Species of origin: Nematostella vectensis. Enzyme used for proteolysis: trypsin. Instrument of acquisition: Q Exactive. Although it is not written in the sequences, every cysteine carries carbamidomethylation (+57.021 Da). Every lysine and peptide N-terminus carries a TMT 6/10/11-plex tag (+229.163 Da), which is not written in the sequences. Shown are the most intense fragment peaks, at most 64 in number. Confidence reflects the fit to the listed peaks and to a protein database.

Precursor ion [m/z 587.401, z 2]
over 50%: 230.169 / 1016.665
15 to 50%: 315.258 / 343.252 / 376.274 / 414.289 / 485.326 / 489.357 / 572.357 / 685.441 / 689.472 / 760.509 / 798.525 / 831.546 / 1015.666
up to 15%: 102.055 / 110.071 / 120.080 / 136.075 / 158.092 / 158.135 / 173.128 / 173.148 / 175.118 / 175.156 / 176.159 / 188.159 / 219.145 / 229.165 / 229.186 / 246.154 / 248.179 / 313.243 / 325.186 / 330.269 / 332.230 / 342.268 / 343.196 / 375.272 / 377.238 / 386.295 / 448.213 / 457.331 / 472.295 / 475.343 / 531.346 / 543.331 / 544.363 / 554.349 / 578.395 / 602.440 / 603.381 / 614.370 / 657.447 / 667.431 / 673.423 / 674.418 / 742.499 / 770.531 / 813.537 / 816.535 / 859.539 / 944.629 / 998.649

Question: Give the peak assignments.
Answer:
  230.169 cleaved tag
  315.258 a1
  343.196 int. AASL
  343.252 b1
  376.274 y1
  386.295 a2
  414.289 b2
  457.331 a3
  485.326 b3
  489.357 y2
  544.363 a4
  554.349 b4-H2O
  572.357 b4
  578.395 precursor-H2O²⁺
  602.440 y3
  657.447 a5
  667.431 b5-H2O
  685.441 b5
  689.472 y4
  742.499 y5-H2O
  760.509 y5
  770.531 a6
  798.525 b6
  813.537 y6-H2O
  831.546 y6

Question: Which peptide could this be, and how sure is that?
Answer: LAASLLK
Match confidence: very high

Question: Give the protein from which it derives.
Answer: Ribosomal protein L19 (NEMVEDRAFT_v1g248539, A7T1P0), residues 10 to 16.